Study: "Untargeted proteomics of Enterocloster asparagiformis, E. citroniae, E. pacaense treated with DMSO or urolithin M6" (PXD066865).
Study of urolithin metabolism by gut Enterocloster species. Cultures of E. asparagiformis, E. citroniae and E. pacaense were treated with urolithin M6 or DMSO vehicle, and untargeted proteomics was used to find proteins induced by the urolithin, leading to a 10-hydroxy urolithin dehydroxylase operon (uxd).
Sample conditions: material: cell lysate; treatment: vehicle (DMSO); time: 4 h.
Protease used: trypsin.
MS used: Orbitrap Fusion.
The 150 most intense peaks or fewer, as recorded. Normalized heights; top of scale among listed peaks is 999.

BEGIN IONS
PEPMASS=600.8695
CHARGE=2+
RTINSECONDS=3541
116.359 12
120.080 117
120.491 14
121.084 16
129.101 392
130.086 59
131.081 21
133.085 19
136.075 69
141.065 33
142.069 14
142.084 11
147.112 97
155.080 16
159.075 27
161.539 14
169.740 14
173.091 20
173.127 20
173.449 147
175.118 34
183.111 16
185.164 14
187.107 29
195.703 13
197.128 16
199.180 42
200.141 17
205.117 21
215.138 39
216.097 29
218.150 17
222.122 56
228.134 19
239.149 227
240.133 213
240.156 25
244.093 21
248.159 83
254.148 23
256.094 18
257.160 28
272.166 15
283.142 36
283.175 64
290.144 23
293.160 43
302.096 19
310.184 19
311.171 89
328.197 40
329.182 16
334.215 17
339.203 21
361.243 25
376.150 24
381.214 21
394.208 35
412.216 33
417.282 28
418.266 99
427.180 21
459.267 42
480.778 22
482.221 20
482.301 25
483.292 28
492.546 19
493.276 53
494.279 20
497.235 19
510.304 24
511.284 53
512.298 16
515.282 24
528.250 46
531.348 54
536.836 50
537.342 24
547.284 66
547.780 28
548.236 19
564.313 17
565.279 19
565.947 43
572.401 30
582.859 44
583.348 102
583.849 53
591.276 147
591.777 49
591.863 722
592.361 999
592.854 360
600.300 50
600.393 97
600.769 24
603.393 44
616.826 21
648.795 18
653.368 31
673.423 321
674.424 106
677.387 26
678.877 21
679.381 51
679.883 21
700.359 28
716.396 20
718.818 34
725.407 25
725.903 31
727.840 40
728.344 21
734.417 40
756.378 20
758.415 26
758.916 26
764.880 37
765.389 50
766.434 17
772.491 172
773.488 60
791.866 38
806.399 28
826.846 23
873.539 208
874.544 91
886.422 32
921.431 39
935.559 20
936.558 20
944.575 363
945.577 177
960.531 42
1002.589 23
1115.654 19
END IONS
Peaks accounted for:
* 129.101 = y1-18
* 130.086 = y1-17
* 147.112 = y1
* 155.080 = internal AT-18
* 173.091 = internal AT
* 197.128 = internal LT-18
* 200.141 = internal KA
* 215.138 = internal LT
* 239.149 = b2-18
* 240.133 = b2-17
* 248.159 = y2
* 257.160 = b2
* 310.184 = b3-18
* 311.171 = b3-17
* 328.197 = b3
* 361.243 = y3
* 412.216 = b4-17
* 418.266 = y4
* 510.304 = b5-18
* 511.284 = b5-17
* 531.348 = y5
* 536.836 = y11^2
* 537.342 = y11^2 isotope
* 591.863 = parent-18^2
* 592.361 = parent-18^2 isotope
* 673.423 = y7
* 674.424 = y7 isotope
* 772.491 = y8
* 773.488 = y8 isotope
* 873.539 = y9
* 874.544 = y9 isotope
* 935.559 = b10-18
* 936.558 = b10-18 isotope
* 944.575 = y10
* 945.577 = y10 isotope
Sequence: QKATVAALGLTK [0.99]
Modified residues: none | Explained intensity: 57% | Bonds covered: 10 of 11 | Species: Enterocloster citroniae